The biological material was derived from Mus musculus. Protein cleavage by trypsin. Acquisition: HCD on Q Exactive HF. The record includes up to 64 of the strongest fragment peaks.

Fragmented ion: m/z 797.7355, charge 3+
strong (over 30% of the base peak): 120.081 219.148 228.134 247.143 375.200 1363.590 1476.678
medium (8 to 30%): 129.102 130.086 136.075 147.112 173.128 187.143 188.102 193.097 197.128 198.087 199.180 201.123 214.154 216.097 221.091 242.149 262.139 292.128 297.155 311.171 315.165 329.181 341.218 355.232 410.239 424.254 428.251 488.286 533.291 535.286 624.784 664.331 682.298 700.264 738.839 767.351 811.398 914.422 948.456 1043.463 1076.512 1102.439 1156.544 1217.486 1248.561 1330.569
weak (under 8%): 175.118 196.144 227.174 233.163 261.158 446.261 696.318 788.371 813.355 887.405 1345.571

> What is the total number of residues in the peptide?
The peptide is 21 residues long.

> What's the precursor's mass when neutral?
(m/z − 1.00728) × 3 = 2390.185 Da.

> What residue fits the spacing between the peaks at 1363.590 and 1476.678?
The gap is 113.088, which matches leucine or isoleucine (L/I), residue mass 113.084.

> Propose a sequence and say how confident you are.
FVQLINTVLN[+0.9840]GDQHFMSALDK [99%]

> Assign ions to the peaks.
immonium F 120.081; b3 375.200; a2 219.148; y12 1363.590; y13 1476.678; b2 247.143; internal VQ 228.134; internal NT 216.097; y12^2 682.298; internal QL 242.149; y13^2 738.839; y2 262.139; internal QL-28 214.154; y1-18 129.102; y7 811.398; b4 488.286; y1 147.112; y11 1248.561; internal NTV 315.165; internal NTV-18 297.155; y6 664.331; internal NT-18 198.087; y8 948.456; y5 533.291; y1-17 130.086; internal INT 329.181; internal TV-28 173.128; y11^2 624.784; internal INT-18 311.171; internal VQL 341.218; internal TV 201.123; internal QLI 355.232; y4-18 428.251; internal NT-28 188.102; y9 1076.512; internal LI-28 199.180; internal LI 227.174; y4 446.261; y16-17^2 887.405; y14^2 788.371; y12-18 1345.571

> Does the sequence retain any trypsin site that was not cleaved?
Count: 0.

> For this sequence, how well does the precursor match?
Computed m/z 797.7386, giving -3.9 ppm error.